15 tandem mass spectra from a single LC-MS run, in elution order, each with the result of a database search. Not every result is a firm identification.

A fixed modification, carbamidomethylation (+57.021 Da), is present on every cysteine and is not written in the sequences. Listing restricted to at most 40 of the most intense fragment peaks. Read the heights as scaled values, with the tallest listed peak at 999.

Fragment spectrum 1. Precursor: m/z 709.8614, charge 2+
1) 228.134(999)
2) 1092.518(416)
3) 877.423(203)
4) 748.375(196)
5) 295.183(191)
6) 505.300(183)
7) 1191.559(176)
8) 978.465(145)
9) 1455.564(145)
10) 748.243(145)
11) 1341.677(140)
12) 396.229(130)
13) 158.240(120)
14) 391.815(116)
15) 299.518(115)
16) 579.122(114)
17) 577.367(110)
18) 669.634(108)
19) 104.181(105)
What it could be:
1) INVNTEN[Deamidated]QISSAK [probable]
2) INVNTENQ[Deamidated]ISSAK [unlikely]
The fragments leave the site open.
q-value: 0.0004; Measured neutral mass: 1417.708 Da
Peak labels under the best match: 228.13 is b2, 505.30 is y5, 748.38 is y7, 877.42 is y8, 978.47 is y9, 1092.52 is y10

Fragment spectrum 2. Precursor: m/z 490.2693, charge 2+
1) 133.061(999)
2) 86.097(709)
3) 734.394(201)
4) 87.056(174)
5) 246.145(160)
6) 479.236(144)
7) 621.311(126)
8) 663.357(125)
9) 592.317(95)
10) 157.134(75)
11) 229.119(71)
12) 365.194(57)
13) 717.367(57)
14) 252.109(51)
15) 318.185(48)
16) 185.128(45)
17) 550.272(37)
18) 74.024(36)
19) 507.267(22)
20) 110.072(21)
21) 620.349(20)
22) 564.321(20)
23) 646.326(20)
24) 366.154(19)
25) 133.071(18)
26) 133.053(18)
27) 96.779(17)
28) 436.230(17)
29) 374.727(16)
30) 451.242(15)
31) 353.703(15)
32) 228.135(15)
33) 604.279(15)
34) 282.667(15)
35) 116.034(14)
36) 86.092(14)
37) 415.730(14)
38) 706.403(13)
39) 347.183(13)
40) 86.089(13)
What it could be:
1) INHNIAALN [confident]
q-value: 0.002; Measured neutral mass: 978.524 Da
Peak labels: 86.10 is immonium L/I, 87.06 is immonium N, 110.07 is immonium H, 116.03 is y1-NH3, 133.06 is y1, 157.13 is internal IA-CO, 185.13 is internal IA, 228.14 is b2, 229.12 is y2-NH3, 246.15 is y2, 252.11 is internal NH, 347.18 is b3-H2O, 365.19 is b3, 366.15 is internal NHN, 415.73 is b8-NH3++, 436.23 is internal HNIA, 451.24 is a4, 479.24 is b4, 564.32 is a5, 592.32 is b5, 646.33 is b6-NH3, 663.36 is b6, 706.40 is a7, 717.37 is b7-NH3, 734.39 is b7

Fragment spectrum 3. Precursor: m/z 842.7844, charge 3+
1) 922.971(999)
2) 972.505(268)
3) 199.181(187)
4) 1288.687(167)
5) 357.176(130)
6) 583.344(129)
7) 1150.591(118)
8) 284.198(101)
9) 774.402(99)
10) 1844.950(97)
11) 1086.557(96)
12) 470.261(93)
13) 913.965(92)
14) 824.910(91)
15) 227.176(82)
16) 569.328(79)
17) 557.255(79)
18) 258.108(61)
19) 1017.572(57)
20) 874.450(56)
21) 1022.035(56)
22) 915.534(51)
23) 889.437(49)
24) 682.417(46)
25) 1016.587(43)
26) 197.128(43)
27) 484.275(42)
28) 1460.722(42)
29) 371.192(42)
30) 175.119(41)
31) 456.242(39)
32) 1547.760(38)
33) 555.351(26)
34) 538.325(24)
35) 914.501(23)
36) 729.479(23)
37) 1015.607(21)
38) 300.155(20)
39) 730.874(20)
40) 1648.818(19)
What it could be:
1) LLGAEVVPVTSGN[Deamidated]GTLKDATNEAIR [confident]
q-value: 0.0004; Measured neutral mass: 2525.331 Da
Peak labels: 175.12 is y1, 197.13 is internal VP, 199.18 is a2, 227.18 is b2, 258.11 is internal GAE, 284.20 is b3, 300.16 is internal AEV, 357.18 is internal GAEV, 371.19 is internal LGAE, 484.28 is b5, 555.35 is a6, 557.26 is internal PVTSGN[Deamidated], 583.34 is b6, 682.42 is b7, 730.87 is y14++, 774.40 is y7, 824.91 is y16++, 874.45 is y17++, 889.44 is y8, 913.97 is y18-H2O++, 922.97 is y18++, 972.51 is y19++, 1022.04 is y20++, 1086.56 is y21++, 1150.59 is y23++, 1288.69 is y12, 1460.72 is y14, 1547.76 is y15, 1648.82 is y16, 1844.95 is y18

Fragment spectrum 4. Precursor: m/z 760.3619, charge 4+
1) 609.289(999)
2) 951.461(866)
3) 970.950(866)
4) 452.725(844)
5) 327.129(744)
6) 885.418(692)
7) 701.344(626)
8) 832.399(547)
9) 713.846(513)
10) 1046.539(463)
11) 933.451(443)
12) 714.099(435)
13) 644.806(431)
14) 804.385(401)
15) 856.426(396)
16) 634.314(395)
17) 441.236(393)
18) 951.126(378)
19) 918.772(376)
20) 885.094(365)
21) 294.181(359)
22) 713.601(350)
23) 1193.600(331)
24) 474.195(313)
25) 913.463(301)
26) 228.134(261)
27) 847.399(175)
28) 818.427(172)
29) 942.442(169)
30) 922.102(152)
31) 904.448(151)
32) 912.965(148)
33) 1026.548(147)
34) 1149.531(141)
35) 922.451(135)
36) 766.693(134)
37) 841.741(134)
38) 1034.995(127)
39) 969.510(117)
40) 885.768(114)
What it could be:
1) GEPTLELNDKGGYFDLAPTDLGENCRR selected as M+1 [probable]
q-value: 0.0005; Measured neutral mass: 3037.418 Da (M+1 peak)
Peak labels: 228.13 is internal LN, 441.24 is internal EPTL, 452.73 is y7++, 609.29 is y10++, 644.81 is y11++, 701.34 is y12++, 713.60 is y25++++, 713.85 is y25++++ iso1, 714.10 is y25++++ iso2, 766.69 is y20+++, 804.39 is y21+++, 832.40 is y14++, 847.40 is y22+++, 885.09 is y23+++, 904.45 is y7, 918.77 is y24+++, 942.44 is y16++, 951.13 is y25+++, 951.46 is y25+++ iso1, 970.95 is y17++, 1035.00 is y18++, 1149.53 is y20++

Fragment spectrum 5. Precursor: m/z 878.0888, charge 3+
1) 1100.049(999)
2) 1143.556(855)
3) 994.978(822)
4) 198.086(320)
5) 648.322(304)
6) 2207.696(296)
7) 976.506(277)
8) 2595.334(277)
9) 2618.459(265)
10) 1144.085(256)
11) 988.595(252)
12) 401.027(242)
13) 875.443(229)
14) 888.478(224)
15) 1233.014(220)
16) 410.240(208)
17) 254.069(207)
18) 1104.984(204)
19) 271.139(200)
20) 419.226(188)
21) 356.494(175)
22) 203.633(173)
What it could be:
1) GTGMSPLAQILHDN[Deamidated]GYTVQGSDIEK [probable]
Measured neutral mass: 2631.245 Da
Peak labels: 198.09 is b3-H2O, 410.24 is internal PLAQ, 648.32 is y6, 875.44 is y8, 976.51 is y9, 994.98 is y18++, 1100.05 is y20++, 1143.56 is y21++

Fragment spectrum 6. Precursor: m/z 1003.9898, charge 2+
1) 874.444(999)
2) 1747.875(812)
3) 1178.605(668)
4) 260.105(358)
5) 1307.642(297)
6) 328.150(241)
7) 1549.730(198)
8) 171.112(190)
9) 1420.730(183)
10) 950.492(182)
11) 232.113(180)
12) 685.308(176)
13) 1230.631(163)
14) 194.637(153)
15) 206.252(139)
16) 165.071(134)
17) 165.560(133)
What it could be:
1) VCPTELEDLQEQYAALK [probable]
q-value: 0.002; Measured neutral mass: 2005.965 Da
Peak labels: 232.11 is a2, 260.11 is b2, 328.15 is internal PTE, 874.44 is y15++, 950.49 is y8, 1178.61 is y10, 1307.64 is y11, 1420.73 is y12, 1747.88 is y15

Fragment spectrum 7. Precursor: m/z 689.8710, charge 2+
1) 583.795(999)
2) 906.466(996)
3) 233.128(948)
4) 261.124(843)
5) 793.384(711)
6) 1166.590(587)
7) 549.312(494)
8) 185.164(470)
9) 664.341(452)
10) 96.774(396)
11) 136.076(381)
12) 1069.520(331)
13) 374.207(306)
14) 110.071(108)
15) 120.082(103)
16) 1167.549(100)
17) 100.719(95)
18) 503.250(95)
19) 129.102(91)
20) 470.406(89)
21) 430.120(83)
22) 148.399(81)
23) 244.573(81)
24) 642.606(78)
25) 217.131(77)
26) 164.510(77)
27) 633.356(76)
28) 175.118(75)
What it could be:
1) VLPYLEN[Deamidated]GIGFR [confident]
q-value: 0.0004; Measured neutral mass: 1377.727 Da
Peak labels: 120.08 is immonium F, 136.08 is immonium Y, 175.12 is y1, 185.16 is a2, 233.13 is internal PY-CO, 261.12 is internal PY, 374.21 is internal LPY, 503.25 is internal PYLE, 549.31 is y5, 583.80 is y10++, 664.34 is y6, 793.38 is y7, 906.47 is y8, 1069.52 is y9, 1166.59 is y10

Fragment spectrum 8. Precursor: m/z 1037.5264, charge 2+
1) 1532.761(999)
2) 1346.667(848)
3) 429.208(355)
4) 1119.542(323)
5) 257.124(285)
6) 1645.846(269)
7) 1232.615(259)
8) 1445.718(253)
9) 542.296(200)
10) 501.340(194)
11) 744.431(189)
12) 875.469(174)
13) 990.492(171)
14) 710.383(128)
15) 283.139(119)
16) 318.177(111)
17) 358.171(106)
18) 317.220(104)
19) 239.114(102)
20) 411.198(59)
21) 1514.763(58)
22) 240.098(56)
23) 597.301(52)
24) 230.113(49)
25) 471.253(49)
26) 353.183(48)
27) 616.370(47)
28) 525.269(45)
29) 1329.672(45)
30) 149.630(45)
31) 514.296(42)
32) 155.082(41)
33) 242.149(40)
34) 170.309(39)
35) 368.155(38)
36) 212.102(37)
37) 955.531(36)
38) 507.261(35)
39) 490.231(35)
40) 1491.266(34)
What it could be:
1) ATQQISVNIEDMGADALGIK [confident]
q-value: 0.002; Measured neutral mass: 2073.038 Da
Peak labels: 155.08 is b2-H2O, 212.10 is internal TQ-H2O, 230.11 is internal TQ, 242.15 is internal QI, 257.12 is internal QQ, 283.14 is b3-H2O, 317.22 is y3, 358.17 is internal TQQ, 411.20 is b4-H2O, 429.21 is b4, 501.34 is y5, 525.27 is b5-NH3, 542.30 is b5, 616.37 is y6, 710.38 is b7-H2O, 744.43 is y8, 875.47 is y9, 955.53 is b9, 990.49 is y10, 1119.54 is y11, 1232.62 is y12, 1346.67 is y13, 1445.72 is y14, 1514.76 is y15-H2O, 1532.76 is y15, 1645.85 is y16

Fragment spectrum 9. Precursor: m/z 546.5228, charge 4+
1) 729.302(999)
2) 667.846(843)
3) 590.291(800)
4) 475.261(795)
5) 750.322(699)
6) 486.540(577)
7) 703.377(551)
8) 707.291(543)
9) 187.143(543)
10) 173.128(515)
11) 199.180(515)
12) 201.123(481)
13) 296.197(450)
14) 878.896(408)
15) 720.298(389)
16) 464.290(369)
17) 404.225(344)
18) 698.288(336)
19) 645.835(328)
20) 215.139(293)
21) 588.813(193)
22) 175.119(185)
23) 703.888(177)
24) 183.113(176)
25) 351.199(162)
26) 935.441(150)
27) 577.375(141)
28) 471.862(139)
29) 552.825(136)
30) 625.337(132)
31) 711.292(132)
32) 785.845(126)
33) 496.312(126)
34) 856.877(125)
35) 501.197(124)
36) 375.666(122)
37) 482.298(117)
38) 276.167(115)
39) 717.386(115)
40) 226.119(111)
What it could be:
1) VTIISVIPSIDTGVCDAQTR plus a calcium ion in place of two protons (+37.947 Da), site not determined [probable]
Measured neutral mass: 2182.062 Da
Peak labels: 173.13 is a2, 175.12 is y1, 183.11 is b2-H2O, 187.14 is internal TI-CO, 201.12 is b2, 215.14 is internal TI, 276.17 is y2, 296.20 is b3-H2O, 375.67 is y6++, 404.23 is y3, 475.26 is y4, 496.31 is b5-H2O, 590.29 is y5, 720.30 is y13-H2O++, 729.30 is y13++, 750.32 is y6, 785.85 is y14++, 878.90 is y16++, 935.44 is y17++

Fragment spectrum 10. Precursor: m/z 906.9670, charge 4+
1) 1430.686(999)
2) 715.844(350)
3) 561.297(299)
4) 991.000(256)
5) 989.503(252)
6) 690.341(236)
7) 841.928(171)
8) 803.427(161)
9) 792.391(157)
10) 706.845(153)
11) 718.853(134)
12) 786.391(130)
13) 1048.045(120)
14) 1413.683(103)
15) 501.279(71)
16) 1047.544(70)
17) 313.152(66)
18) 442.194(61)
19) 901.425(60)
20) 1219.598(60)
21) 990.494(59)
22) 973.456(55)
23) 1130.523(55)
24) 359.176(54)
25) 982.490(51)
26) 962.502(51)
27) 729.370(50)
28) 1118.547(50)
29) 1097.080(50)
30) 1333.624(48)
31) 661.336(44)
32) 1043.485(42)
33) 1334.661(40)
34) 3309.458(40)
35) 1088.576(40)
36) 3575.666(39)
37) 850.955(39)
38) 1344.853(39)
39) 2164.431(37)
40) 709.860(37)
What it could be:
1) ETGEEKHVELQGVFVQIGLVPNTEWLEGTVER selected as M+2 [probable]
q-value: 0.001; Measured neutral mass: 3623.839 Da (M+2 peak)
Peak labels: 313.15 is internal PNT, 442.19 is internal PNTE, 561.30 is y5, 690.34 is y6, 706.85 is y12-H2O++, 709.86 is b13-H2O++, 715.84 is y12++, 718.85 is b13++, 786.39 is y7-NH3, 792.39 is b14++, 803.43 is y7, 841.93 is b15++, 962.50 is b17++, 982.49 is b18-NH3++, 989.50 is y8, 991.00 is b18++, 1047.54 is b19++, 1048.05 is b19++ iso1, 1088.58 is b20-NH3++, 1097.08 is b20++, 1118.55 is y9, 1219.60 is y10, 1333.62 is y11, 1413.68 is y12-NH3, 1430.69 is y12

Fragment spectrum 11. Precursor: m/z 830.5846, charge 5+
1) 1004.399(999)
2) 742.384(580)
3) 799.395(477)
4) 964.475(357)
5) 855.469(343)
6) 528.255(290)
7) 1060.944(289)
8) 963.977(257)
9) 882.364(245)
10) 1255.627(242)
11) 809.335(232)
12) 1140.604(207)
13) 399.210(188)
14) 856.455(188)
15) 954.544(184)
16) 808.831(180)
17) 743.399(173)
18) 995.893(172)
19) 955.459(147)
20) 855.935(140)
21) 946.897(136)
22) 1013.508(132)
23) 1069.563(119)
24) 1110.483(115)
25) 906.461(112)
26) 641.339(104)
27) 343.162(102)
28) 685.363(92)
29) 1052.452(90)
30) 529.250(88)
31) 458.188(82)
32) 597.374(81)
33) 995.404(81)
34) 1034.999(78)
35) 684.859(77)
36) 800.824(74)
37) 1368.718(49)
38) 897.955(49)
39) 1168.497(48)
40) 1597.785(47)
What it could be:
1) NETQIHTHMCYSNFEDIVDTINDLDADVITIEHSR selected as M+3 [confident]
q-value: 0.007; Measured neutral mass: 4147.887 Da (M+3 peak)
Peak labels: 343.16 is internal IND, 399.21 is y3, 458.19 is internal NDLD, 528.26 is y4, 641.34 is y5, 684.86 is y12++, 685.36 is y12++ iso1, 742.38 is y6, 799.40 is y14++, 808.83 is b13++, 809.34 is b13++ iso1, 855.47 is y7, 855.94 is y15++, 882.36 is b14++, 897.96 is y16-NH3++, 906.46 is y16++, 946.90 is b15++, 954.54 is y8, 955.46 is y17-NH3++, 963.98 is y17++, 964.48 is y17++ iso1, 995.40 is b16-H2O++, 995.89 is b16-NH3++, 1004.40 is b16++, 1013.51 is y18++, 1060.94 is b17++, 1069.56 is y9, 1110.48 is b18++, 1140.60 is y10, 1255.63 is y11, 1368.72 is y12, 1597.79 is y14

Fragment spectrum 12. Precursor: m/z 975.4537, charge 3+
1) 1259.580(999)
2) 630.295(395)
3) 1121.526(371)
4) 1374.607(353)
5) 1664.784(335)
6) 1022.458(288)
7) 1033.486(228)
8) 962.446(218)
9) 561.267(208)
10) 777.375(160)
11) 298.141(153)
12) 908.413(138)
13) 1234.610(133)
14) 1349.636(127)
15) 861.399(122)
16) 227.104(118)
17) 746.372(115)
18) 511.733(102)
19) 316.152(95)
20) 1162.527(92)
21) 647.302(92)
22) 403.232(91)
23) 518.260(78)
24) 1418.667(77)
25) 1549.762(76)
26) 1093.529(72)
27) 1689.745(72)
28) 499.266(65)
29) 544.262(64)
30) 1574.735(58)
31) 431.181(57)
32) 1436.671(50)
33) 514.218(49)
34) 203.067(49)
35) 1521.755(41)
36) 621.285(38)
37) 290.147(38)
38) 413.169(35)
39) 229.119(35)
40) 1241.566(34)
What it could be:
1) NRLDMFMNVIDSLDPEATDVEDIDR selected as M+1 [confident]
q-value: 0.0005; Measured neutral mass: 2923.339 Da (M+1 peak)
Peak labels: 203.07 is internal DS, 227.10 is internal PE, 229.12 is internal LD, 290.15 is y2, 298.14 is internal PEA, 316.15 is internal IDS, 403.23 is y3, 413.17 is internal DPEA, 431.18 is internal DSLD, 499.27 is b4, 511.73 is b8++, 514.22 is internal PEATD, 518.26 is y4, 561.27 is b9++, 621.29 is y11-H2O++, 647.30 is y5, 746.37 is y6, 777.38 is b6, 861.40 is y7, 908.41 is b7, 962.45 is y8, 1022.46 is b8, 1033.49 is y9, 1093.53 is a9, 1121.53 is b9, 1162.53 is y10, 1234.61 is b10, 1241.57 is y11-H2O, 1259.58 is y11, 1349.64 is b11, 1374.61 is y12, 1418.67 is b12-H2O, 1436.67 is b12, 1521.76 is a13, 1549.76 is b13, 1574.74 is y14, 1664.78 is b14, 1689.75 is y15

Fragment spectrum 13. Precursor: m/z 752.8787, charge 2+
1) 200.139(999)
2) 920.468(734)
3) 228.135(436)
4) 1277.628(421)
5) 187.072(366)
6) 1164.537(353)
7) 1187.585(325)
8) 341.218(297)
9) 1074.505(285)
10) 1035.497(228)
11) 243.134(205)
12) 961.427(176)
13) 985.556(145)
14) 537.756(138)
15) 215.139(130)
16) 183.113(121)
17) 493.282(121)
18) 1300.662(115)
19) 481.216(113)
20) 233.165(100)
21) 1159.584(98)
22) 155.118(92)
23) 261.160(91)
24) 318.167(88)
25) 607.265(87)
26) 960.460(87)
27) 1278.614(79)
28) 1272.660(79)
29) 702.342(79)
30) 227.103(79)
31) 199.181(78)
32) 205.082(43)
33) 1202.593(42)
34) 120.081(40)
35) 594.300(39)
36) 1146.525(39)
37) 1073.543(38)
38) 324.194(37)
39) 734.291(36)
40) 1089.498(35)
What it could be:
1) NLLEDPEQLLLEG with a sodium ion in place of a proton (+21.982 Da) (unlocalised) [probable]
Measured neutral mass: 1503.743 Da
Peak labels: 187.07 is y2-H2O, 200.14 is a2, 205.08 is y2, 215.14 is internal LE-CO, 228.14 is b2, 243.13 is internal LE, 318.17 is y3, 324.19 is b3-NH3, 341.22 is b3, 920.47 is y8, 961.43 is b8, 1035.50 is y9, 1074.51 is b9, 1146.53 is y10-H2O, 1164.54 is y10, 1187.59 is b10, 1277.63 is y11, 1300.66 is b11

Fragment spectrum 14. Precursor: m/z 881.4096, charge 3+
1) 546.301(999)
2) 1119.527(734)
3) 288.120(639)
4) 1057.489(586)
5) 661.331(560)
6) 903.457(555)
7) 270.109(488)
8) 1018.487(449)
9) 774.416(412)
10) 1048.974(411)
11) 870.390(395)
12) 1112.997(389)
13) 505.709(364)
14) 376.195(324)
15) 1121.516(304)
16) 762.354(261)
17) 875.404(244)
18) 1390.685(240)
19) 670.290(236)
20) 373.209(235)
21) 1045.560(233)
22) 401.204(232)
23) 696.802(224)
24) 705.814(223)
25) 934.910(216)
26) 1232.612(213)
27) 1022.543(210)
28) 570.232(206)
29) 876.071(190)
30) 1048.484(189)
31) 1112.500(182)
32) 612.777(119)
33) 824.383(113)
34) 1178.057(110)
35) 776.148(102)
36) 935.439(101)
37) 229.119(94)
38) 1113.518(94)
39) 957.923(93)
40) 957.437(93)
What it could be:
1) ATDLQSIQDEISALTDEIDGISNR and a calcium ion in place of two protons (+37.947 Da), position not fixed by the fragments [probable]
Measured neutral mass: 2641.207 Da
Peak labels: 229.12 is internal DL, 270.11 is b3-H2O, 288.12 is b3, 373.21 is a4, 376.20 is y3, 401.20 is b4, 546.30 is y5, 661.33 is y6, 774.42 is y7, 875.40 is p-H2O+++, 903.46 is y8, 1018.49 is y9, 1048.48 is y19-H2O++, 1048.97 is y19-NH3++, 1057.49 is y19++, 1112.50 is y20-H2O++, 1113.00 is y20-NH3++, 1119.53 is y10, 1121.52 is y20++, 1178.06 is y21++, 1232.61 is y11, 1390.69 is y13

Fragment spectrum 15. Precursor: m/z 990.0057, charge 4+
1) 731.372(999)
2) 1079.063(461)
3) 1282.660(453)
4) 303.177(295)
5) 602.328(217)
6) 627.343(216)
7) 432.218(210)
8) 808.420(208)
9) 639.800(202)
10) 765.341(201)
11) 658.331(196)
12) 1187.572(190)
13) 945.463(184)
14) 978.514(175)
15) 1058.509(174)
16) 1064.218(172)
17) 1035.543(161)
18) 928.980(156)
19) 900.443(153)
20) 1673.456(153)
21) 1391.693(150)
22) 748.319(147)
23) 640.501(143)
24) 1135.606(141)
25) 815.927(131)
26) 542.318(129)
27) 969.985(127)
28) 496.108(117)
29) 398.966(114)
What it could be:
1) ADSLYNTPPTFAIYMLSLVLEWLKENGGVEAVEQR selected as M+3 [possible]
2) ADSLYNTPPTFAIYMLSLVLEWLKEN[Deamidated]GGVEAVEQR selected as M+2 [possible]
A deamidated peptide is hard to tell from a heavier isotope of the unmodified one.
Measured neutral mass: 3955.994 Da (M+3 peak)
Peak labels under the best match: 303.18 is y2, 432.22 is y3, 602.33 is y5, 658.33 is y12++, 731.37 is y6, 748.32 is b7-NH3, 765.34 is b7, 928.98 is y16++, 969.99 is y17-NH3++, 978.51 is y17++, 1058.51 is y10, 1135.61 is y30+++, 1187.57 is y11, 1391.69 is b13

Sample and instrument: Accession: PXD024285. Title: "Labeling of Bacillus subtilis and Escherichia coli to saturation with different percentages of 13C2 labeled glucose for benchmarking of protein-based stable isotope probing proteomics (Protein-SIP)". Species in the dataset: Escherichia coli and Bacillus subtilis subsp. subtilis 6051-HGW. Experimental condition: strain: ATCC 6051; material: cells; medium: Bacillus minimal medium with glucose; treatment: glucose-2-13C labeling; dose: 0% 13C2 glucose (natural abundance). The protease here was trypsin. Acquired on Q Exactive Plus with HCD.